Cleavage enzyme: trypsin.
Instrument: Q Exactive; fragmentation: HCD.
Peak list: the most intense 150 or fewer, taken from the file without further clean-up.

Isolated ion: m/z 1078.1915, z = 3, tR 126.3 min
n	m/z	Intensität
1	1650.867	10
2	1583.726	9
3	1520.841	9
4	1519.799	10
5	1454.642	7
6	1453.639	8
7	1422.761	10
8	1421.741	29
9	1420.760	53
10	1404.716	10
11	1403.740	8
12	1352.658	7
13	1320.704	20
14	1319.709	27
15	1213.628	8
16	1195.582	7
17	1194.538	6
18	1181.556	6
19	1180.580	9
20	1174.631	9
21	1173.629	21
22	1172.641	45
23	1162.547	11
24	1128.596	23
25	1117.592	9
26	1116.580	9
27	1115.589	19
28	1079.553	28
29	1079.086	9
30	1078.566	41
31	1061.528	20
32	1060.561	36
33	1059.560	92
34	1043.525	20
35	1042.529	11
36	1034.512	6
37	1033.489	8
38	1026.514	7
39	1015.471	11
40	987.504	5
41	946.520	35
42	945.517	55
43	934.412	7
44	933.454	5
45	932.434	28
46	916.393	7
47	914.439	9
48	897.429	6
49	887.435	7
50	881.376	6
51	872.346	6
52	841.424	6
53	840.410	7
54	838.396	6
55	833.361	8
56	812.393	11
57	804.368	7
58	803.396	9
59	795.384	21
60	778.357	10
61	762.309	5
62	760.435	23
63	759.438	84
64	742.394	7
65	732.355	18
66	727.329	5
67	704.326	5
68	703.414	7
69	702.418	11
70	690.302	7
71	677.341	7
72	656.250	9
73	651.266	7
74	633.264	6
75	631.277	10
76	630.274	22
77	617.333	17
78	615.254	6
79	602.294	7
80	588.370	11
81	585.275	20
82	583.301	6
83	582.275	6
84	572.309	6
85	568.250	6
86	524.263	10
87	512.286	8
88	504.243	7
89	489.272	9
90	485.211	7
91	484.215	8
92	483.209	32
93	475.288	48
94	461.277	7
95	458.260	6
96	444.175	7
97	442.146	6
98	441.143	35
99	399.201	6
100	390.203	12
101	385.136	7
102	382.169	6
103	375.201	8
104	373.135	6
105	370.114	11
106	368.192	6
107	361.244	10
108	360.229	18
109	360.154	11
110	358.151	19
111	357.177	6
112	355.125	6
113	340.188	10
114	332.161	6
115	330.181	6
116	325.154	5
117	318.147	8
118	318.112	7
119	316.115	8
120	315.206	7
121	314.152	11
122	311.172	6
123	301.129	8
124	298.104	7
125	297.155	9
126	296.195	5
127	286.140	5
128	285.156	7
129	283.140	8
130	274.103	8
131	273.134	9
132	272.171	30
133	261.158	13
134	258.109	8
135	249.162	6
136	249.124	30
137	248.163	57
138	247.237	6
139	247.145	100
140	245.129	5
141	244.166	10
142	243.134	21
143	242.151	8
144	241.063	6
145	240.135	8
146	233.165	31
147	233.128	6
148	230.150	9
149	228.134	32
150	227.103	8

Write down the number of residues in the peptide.
It contains 29 residues.

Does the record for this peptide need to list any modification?
The answer is no.

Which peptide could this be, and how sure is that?
  VFIEGADAETFSEGEMVTFINWGNLNITK (confidence 99%)

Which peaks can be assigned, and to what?
248.163 y2 | 361.244 y3 | 475.288 y4 | 588.370 y5 | 702.418 y6 | 759.438 y7 | 945.517 y8 | 1059.560 y9 | 1172.641 y10 | 1319.709 y11 | 1420.760 y12 | 1650.867 y14 | 247.145 b2 | 360.229 b3 | 489.272 b4 | 617.333 b6 | 732.355 b7 | 803.396 b8 | 932.434 b9 | 1033.489 b10 | 1453.639 b14 | 230.150 y2-H2O | 458.260 y4-NH3 | 1042.529 y9-NH3 | 1403.740 y12-NH3 | 914.439 b9-H2O | 1015.471 b10-H2O | 1162.547 b11-H2O | 461.277 a4 | 228.134 IN internal | 233.165 FI-CO internal | 243.134 IE internal | 249.124 TF internal | 258.109 EGA internal | 261.158 FI internal | 273.134 NW-CO internal | 274.103 SEG internal | 285.156 GNL internal | 298.104 DAE-H2O internal | 301.129 NW internal | 316.115 DAE internal | 318.112 GEM internal | 358.151 NWG internal | 373.135 EGAD internal | 375.201 FIN internal | 390.203 FIE internal | 399.201 GNLN internal | 760.435 y7 isotope | 946.520 y8 isotope | 1060.561 y9 isotope | 1320.704 y11 isotope | 1454.642 b14 isotope

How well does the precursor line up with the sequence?
Theoretical m/z 1078.1884; mass error +2.9 ppm.

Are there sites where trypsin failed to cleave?
None were missed.